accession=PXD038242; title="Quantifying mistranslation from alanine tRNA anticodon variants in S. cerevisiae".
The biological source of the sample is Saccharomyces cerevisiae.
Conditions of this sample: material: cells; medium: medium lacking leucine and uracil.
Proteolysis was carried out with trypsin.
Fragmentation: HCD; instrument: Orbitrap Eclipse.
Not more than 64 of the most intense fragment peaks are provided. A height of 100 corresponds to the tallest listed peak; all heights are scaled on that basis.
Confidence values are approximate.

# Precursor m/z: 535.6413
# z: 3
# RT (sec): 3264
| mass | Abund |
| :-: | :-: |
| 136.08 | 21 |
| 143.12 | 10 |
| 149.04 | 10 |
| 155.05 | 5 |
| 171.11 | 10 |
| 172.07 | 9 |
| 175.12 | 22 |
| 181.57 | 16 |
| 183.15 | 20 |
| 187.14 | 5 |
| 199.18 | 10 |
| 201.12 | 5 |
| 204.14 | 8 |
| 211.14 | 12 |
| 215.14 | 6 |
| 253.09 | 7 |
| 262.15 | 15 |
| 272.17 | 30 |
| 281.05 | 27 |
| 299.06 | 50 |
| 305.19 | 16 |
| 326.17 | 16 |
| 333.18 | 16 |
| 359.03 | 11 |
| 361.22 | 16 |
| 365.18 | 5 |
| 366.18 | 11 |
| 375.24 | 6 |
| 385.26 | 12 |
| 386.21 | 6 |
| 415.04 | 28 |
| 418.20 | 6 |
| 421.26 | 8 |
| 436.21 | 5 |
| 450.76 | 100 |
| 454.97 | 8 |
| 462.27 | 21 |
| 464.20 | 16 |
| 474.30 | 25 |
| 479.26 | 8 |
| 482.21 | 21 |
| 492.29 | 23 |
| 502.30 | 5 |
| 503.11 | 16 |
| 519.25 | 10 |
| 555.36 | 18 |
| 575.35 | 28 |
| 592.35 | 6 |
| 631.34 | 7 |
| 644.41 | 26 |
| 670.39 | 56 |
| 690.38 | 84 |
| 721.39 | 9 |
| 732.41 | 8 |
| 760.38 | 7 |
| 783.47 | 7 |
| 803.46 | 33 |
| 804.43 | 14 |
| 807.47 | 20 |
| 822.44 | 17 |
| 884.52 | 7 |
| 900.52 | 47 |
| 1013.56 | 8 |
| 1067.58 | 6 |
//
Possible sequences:
#1 IIDHLETIDK(ac)IPR 99%
Bond coverage: 9 of 12 | From protein: Histone-lysine N-methyltransferase, H3 lysine-79 specific (DOT1, Q04089) | Position in protein: 327-339 | Neutral mass: 1603.902 Da | Stretches of unproven order: I1-H4
Ion assignments: y1 +R 175.12, y2 +P 272.17, y3 +I 385.26, y4 +K(ac) 555.36, y5 +D 670.39, y6 +I 783.47, y7 +T 884.52, y8 +E 1013.56, b4 479.26, b5 +L 592.35, b6 +E 721.39, b7 +T 822.44, b7-H2O 804.43, a2 199.18, imm(K(ac)) 143.12